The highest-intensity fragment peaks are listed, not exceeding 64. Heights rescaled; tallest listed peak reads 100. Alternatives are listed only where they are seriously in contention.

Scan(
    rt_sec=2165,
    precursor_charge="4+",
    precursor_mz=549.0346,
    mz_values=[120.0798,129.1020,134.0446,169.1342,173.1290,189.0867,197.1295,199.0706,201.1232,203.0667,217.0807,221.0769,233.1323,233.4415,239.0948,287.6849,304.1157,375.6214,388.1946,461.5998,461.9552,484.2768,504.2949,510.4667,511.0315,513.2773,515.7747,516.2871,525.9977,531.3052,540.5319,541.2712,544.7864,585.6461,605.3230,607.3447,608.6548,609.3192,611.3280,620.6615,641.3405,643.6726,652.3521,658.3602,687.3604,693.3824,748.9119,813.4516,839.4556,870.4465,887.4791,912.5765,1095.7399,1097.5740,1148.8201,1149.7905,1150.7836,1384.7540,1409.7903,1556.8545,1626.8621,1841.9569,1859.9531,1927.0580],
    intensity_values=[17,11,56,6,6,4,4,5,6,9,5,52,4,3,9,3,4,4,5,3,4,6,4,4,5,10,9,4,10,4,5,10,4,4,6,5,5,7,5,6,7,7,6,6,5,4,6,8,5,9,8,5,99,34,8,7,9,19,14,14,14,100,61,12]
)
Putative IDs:
1. NRLEQTQKSKPVFSESLSD [99%]
Modified residues: none
Chemical formula: C93H153N27O34
Backbone bonds with an ion: 9 of 18
Order not shown by the fragments: N1-E4, T6-Q7, K8-K10, P11-V12, S14-S16
Annotated peaks: 120.0798 [immonium F] | 134.0446 [y1] | 169.1342 [int(PV-CO)] | 173.1290 [int(SL-CO)] | 189.0867 [int(SE-CO)] | 197.1295 [int(PV)] | 199.0706 [int(SE-H2O)] | 201.1232 [int(SL)] | 203.0667 [y2-H2O] | 217.0807 [int(SE)] | 221.0769 [y2] | 304.1157 [int(SES)] | 513.2773 [b4] | 544.7864 [prec-NH3^4] | 607.3447 [b10^2] | 620.6615 [b16^3] | 641.3405 [b5] | 658.3602 [b17^3] | 687.3604 [b18^3] | 813.4516 [b14-H2O^2] | 870.4465 [b7] | 1409.7903 [b12] | 1556.8545 [b13] | 1626.8621 [b14-NH3] | 1841.9569 [b16-H2O] | 1859.9531 [b16]

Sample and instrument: Sample source (organism): Homo sapiens. Digestion: none; peptides measured without protease treatment.